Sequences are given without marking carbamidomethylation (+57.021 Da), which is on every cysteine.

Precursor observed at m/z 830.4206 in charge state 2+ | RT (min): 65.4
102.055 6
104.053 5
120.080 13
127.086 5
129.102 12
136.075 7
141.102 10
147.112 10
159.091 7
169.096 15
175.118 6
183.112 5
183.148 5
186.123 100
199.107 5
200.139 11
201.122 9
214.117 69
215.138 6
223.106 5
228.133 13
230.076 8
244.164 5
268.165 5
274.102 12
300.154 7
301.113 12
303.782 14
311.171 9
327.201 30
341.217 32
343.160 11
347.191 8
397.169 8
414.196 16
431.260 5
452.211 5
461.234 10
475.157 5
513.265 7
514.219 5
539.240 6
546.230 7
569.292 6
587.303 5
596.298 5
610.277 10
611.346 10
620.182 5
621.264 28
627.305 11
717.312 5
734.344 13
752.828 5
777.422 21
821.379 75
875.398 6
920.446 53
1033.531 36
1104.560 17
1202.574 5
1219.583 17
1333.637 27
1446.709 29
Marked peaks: Imm-E 102.055 | y1-H2O 129.102 | y1 147.112 | int(SI-H2O) 183.112 | a2 186.123 | int(LN-CO) 200.139 | int(SI) 201.122 | b2 214.117 | int(LN) 228.133 | int(ND) 230.076 | int(DAL) 300.154 | int(NDA) 301.113 | b3 327.201 | int(LND) 343.160 | y3 347.191 | int(LNDA) 414.196 | y8-NH3++ 452.211 | y4 461.234 | int(CNAE) 475.157 | b5-NH3 539.240 | b6-NH3 610.277 | y5 621.264 | b6 627.305 | y6-NH3 717.312 | y6 734.344 | y7 821.379 | y8 920.446 | y9 1033.531 | y10 1104.560 | y11-NH3 1202.574 | y11 1219.583 | y12 1333.637 | y13 1446.709
Assignment: NVLNDALVSICNAEK, probability 0.99
PTMs: only the fixed ones | Chemical formula: C69H118N20O25S | Calculated mass: 1658.8298 Da | Matched intensity: 72% | Bond coverage: 12 of 14 | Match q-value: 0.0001 | Precursor neutral mass: 1658.827 Da | Cleavage: one end was not made by the enzyme | Residues whose order the peaks leave open: N1-V2, A13-E14

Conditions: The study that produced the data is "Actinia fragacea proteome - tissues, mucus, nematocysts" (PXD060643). The sample was obtained from Actinia fragacea. Experimental condition: extract: SDT buffer protein extract, trypsin digest. The protein sample was treated with trypsin for digestion. Tandem mass spectra were obtained on Q Exactive HF by means of HCD fragmentation.